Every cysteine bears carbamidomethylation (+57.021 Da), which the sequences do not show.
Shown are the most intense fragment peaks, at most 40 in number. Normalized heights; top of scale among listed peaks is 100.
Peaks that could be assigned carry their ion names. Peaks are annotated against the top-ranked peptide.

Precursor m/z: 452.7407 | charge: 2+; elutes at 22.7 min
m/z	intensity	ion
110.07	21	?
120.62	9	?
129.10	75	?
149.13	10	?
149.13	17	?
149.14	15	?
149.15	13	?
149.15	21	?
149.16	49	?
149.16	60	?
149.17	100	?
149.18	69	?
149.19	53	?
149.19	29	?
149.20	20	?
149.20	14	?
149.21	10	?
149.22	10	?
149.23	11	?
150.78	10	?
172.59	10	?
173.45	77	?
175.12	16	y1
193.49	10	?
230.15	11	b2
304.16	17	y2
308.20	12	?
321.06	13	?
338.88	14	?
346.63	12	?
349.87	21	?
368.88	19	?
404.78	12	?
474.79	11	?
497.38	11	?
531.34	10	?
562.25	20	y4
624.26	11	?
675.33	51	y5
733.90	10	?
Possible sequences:
1. TKIEEER (very likely, 90%)
Elemental formula: C37H65N11O15; Calculated monoisotopic mass: 903.4662 Da; Precursor mass error: +0.8 ppm; Backbone bonds with an ion: 4 of 6; Protein match: DNA gyrase subunit A (gyrA, D5RE79); Protein positions: 480-486; Taxon: Fusobacterium nucleatum; Precursor neutral mass: 903.467 Da; Order not shown by the fragments: T1-K2

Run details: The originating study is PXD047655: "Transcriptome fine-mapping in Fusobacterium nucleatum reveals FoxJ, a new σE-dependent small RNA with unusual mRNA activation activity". The sample originates from Fusobacterium nucleatum subsp. nucleatum ATCC 23726. Experimental condition: strain: ATCC 23726; material: cells; genome: NZ_CP028109.1. Protease used: trypsin. Note that the data were acquired on Orbitrap Fusion with HCD fragmentation.